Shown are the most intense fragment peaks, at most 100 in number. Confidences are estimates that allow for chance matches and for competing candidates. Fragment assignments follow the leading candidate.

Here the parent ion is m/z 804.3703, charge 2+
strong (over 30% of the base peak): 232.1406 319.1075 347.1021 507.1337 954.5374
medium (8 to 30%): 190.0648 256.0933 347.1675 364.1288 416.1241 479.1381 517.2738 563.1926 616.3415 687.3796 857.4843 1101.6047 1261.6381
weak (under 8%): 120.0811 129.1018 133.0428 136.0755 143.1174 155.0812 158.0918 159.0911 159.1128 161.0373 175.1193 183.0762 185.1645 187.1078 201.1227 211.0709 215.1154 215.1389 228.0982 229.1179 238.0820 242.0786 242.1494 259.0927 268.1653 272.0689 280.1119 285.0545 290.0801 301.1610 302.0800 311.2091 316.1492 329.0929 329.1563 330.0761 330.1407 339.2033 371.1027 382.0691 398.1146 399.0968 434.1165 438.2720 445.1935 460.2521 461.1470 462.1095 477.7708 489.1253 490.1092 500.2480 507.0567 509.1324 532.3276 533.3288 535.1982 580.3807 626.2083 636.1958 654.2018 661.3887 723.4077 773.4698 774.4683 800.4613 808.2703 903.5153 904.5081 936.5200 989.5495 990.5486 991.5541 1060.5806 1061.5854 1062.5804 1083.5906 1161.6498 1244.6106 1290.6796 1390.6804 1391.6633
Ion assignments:
954.54 y10
232.14 y2
347.10 b2
507.13 b3
319.11 a2
1261.64 y12
347.17 y3
190.06 a1
517.27 y5
1101.60 y11
687.38 y7
616.34 y6
857.48 y9
479.14 a3
175.12 y1
339.20 int. PGLA
654.20 b4
626.21 a4
120.08 immonium F
800.46 y8
936.52 y10-H2O
268.17 int. PGL
477.77 y10^2+
329.16 y3-H2O
133.04 immonium C(cam)
460.25 y4
438.27 int. PGLAV
155.08 int. PG
1244.61 y12-NH3
290.08 int. EC(cam)
330.14 y3-NH3
158.09 y1-NH3
1390.68 y13
329.09 b2-H2O
808.27 b6
201.12 int. LD-CO
272.07 int. EC(cam)-H2O
215.12 y2-NH3
1083.59 y11-H2O
500.25 y5-NH3
636.20 b4-H2O
489.13 b3-H2O
229.12 int. LD
242.15 int. GLA
Suggested sequence: (cam)-C(cam)EC(cam)FPGLAVGLDGR
P(correct): 70%
Neutral mass: 1606.726 Da

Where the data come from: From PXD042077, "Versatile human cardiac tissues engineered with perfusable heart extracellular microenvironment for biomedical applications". Sample from Sus scrofa domesticus. Porcine hearts decellularized and processed to ECM hydrogel; bottom-up proteomics digestion; LC-MS/MS on Q Exactive HF. Peptides were produced with trypsin as the protease. Fragment spectra were generated by HCD and measured on Q Exactive HF.